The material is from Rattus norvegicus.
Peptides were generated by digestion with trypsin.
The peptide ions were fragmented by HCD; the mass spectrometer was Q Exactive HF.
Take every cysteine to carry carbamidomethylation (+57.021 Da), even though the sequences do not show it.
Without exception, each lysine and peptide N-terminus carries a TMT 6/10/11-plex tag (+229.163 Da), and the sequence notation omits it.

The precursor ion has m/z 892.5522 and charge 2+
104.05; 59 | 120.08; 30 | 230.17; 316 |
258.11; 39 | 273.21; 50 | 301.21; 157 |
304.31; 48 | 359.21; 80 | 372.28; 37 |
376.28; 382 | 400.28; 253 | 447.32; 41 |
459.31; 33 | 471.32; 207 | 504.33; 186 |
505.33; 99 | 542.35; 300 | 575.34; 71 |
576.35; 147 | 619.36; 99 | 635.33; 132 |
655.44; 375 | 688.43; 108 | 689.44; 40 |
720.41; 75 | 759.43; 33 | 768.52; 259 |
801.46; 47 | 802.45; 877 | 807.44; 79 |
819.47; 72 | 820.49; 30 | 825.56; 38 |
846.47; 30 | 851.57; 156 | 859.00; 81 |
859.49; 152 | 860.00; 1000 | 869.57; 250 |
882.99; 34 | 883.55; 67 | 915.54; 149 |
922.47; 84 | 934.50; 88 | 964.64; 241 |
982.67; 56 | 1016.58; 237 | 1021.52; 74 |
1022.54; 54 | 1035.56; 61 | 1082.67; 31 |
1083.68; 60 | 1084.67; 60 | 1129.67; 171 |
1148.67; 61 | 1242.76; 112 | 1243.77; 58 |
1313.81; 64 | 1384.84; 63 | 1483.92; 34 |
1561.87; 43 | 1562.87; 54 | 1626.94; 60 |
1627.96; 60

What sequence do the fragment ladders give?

A neutral mass of 1783.090 Da follows from the precursor at m/z 892.5522 with charge 2+.

y series, C-terminal end first, starting from the mass of water plus a proton (19.018):
y1 376.28: +357.26 = K(+229.16)
y3 576.35: +200.07 = maybe A + E; order not shown
y5 802.45: +226.10 = maybe E + P; order not shown
y6 915.54: +113.09 = L/I
y7 1016.58: +101.04 = T
y8 1129.67: +113.09 = L/I
y9 1242.76: +113.09 = L/I
y10 1313.81: +71.05 = A
y11 1384.84: +71.03 = A
Last y ion to whole peptide (MH+): 399.26 = maybe A + V, or G + L/I, after taking off the terminal +229.16; order not shown

b-ion ladder, read starting at the N-terminus, from a single proton (1.007):
b1 301.21: +300.20 = A with the terminal +229.16
b2 400.28: +99.07 = V
b3 471.32: +71.04 = A
b4 542.35: +71.03 = A
b5 655.44: +113.09 = L/I
b6 768.52: +113.08 = L/I
b7 869.57: +101.05 = T

These singly charged ions give only part of the sequence: AVAALLTL[226.10 Da][200.07 Da]K. Read L as L or I.

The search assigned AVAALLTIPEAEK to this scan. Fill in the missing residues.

226.10 = PE (calculated 226.095)
200.07 = AE (calculated 200.080)
The peptide's calculated mass is 1783.086 Da.

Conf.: 0.99
Fragment matches:
230.17 intact tag
273.21 a1
301.21 b1
372.28 a2
376.28 y1
400.28 b2
471.32 b3
542.35 b4
576.35 y3
655.44 b5
768.52 b6
802.45 y5
851.57 b7-H2O
869.57 b7
883.55 precursor-H2O 2+
915.54 y6
964.64 b8-H2O
1016.58 y7
1129.67 y8
1242.76 y9
1313.81 y10
1384.84 y11
Another precursor seems to contribute: LMTIMDSMNDQELDSTDGAK, 3+, precursor 891.77. Ions: y3 504.33, b3 575.34, y4 619.36, b4 688.43, y5 720.41, y6 807.44, b5 819.47, y7 922.47, b6 934.50